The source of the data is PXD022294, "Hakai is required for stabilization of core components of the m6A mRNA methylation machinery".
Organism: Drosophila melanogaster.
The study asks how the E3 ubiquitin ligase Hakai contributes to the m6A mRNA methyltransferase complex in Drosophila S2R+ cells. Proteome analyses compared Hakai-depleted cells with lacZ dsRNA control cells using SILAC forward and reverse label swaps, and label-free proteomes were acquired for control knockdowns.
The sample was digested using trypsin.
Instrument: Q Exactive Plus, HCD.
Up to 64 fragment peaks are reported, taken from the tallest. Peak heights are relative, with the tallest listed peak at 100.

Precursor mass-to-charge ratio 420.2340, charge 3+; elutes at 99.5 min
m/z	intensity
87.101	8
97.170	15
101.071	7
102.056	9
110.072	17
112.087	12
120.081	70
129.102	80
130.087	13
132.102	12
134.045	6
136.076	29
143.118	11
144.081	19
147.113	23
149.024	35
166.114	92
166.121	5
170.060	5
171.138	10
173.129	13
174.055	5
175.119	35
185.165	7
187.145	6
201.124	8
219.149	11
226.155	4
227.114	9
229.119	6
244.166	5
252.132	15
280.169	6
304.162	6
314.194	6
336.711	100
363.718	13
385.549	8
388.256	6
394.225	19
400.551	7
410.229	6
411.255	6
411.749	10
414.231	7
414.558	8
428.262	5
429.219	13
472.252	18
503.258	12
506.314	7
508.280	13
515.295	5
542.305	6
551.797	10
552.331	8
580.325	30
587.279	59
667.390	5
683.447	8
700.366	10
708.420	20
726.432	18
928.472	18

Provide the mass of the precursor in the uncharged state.
Mass (neutral) 1257.680 Da, computed as (m/z − 1.00728) × 3.

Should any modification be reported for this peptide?
Modifications to report: none.

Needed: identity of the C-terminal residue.
R (arginine).

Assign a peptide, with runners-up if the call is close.
SRLDDLLDRR
Confidence in the match: 99%

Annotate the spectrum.
imm. R-17 112.087
y_2^2 166.114
y_1 175.119
b_2-17 227.114
y_4^2 280.169
y_2-17 314.194
y_5^2 336.711
y_6^2 394.225
p-18^3 414.231
p-17^3 414.558
y_3-17 429.219
b_4 472.252
y_8^2 508.280
y_4-17 542.305
b_5 587.279
b_6 700.366
b_8 928.472

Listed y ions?
y1, y2, y4, y5, y6 and y8.

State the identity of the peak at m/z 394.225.
You are looking at y_6^2 at m/z 394.225, which corresponds to the last 6 residues (DLLDRR), charge 2+.

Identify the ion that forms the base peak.
The peak at m/z 336.711 is the ion y_5^2, which here means the last 5 residues (LLDRR), charge 2+.

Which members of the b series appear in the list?
b4, b5, b6 and b8.